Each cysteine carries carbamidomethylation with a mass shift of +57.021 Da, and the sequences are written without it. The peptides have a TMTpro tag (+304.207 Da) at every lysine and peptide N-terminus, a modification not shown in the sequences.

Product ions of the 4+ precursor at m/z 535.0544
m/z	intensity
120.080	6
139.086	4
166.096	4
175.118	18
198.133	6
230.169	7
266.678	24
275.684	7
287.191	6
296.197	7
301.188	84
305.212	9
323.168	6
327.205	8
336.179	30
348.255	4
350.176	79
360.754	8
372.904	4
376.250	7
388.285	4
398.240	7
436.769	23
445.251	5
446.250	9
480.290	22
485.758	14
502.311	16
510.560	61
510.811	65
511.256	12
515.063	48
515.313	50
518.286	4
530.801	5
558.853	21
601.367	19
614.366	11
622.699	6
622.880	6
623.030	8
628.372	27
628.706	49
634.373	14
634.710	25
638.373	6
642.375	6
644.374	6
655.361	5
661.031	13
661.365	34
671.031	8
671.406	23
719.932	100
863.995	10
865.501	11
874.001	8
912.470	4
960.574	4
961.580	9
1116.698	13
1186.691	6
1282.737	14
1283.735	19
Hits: {"ARS[+79.9663]PPQPLGELKR": 0.99}
Formula: C79[13C]14H160N23[15N]4O27P; Monoisotopic mass: 2136.2066 Da; Cleavages seen: 8 of 12; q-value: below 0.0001; Protein: Uncharacterized protein MISP3 (MISP3, Q96FF7); Order not shown by the fragments: P7-E10, L11-K12
Explained peaks: y1 = 175.118 | b2^2 = 266.678 | b3-H3PO4^2 = 301.188 | intact tag = 305.212 | internal PPQ = 323.168 | a1 = 348.255 | b3^2 = 350.176 | y3^2 = 360.754 | y7^3 = 372.904 | b1 = 376.250 | b5-H3PO4^2 = 398.240 | y10^3 = 480.290 | precursor-H3PO4^4 = 510.560 | precursor-H3PO4^4+i = 510.811 | b6^2 = 511.256 | precursor-NH3^4 = 530.801 | y7^2 = 558.853 | b3-H3PO4 = 601.367 | y8-NH3^2 = 614.366 | y8^2 = 622.880 | y9^2 = 671.406 | y10^2 = 719.932 | y7 = 1116.698

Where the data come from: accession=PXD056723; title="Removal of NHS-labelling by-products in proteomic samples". Species in the dataset: Homo sapiens and Bos taurus. Sample conditions: strain: Expi293; material: cell line tryptic peptides; treatment: pooled quench conditions; extract: phosphopeptide enriched (Zr IMAC); pooled channels: Tris, hydroxylamine, methylamine quench. enzyme=trypsin. Instrument = Orbitrap Ascend; fragmentation = HCD.